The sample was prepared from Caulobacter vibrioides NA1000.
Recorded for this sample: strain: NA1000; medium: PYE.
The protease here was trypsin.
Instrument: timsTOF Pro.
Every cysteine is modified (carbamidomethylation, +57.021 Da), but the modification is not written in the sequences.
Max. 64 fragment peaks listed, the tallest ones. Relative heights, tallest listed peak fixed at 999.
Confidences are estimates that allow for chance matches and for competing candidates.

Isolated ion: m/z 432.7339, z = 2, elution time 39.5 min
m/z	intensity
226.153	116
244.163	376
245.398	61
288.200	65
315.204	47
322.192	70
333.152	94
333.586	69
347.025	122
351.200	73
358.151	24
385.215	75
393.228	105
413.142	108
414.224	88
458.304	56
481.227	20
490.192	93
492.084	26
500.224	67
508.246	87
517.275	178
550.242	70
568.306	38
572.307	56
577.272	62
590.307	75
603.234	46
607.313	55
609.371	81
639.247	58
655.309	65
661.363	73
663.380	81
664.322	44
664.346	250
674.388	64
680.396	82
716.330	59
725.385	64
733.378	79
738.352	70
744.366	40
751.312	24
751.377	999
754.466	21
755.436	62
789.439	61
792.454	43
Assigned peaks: 244.163 y(2), 517.275 y(4), 664.346 y(5), 751.377 y(6), 226.153 y(2)-H2O, 733.378 y(6)-H2O
First choice: LSFSWPK - very likely, 95%
Modified residues: none
Chemical formula: C43H61N9O10
Precursor error: -1.0 ppm